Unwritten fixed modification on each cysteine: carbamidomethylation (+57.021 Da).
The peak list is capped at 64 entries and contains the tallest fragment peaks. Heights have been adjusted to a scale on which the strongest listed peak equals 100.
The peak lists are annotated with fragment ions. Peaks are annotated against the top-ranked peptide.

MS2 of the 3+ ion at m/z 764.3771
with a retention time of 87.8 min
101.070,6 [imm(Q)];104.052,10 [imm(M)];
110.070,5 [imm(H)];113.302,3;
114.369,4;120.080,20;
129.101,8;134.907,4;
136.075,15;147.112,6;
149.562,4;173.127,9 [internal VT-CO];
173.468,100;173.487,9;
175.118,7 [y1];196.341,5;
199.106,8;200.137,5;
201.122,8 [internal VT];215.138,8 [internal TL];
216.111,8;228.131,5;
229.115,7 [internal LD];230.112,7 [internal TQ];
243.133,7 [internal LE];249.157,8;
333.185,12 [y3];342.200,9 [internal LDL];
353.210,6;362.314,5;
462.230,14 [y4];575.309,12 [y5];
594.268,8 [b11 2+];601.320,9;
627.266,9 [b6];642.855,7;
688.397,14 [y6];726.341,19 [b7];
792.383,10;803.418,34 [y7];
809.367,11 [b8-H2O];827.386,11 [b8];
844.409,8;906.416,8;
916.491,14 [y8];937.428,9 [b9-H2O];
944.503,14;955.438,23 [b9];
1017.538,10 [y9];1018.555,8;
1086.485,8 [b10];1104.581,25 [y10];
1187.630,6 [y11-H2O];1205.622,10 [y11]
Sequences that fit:
  DTTHTAVTQMTSTLDLLESAR (99%)
Molecular formula: C94H159N27O37S; Calculated monoisotopic mass: 2290.1111 Da; Bonds covered: 14 of 20; Residues the ladder does not order: D1-A6, S19-A20

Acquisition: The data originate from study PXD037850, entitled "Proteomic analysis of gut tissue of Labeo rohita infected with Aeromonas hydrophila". This one is from Labeo rohita. The sample: material: intestine tissue; treatment: vehicle (PBS injection); time: 48 hours post infection. Proteins were digested with trypsin. Recorded with HCD fragmentation (instrument: Orbitrap Fusion).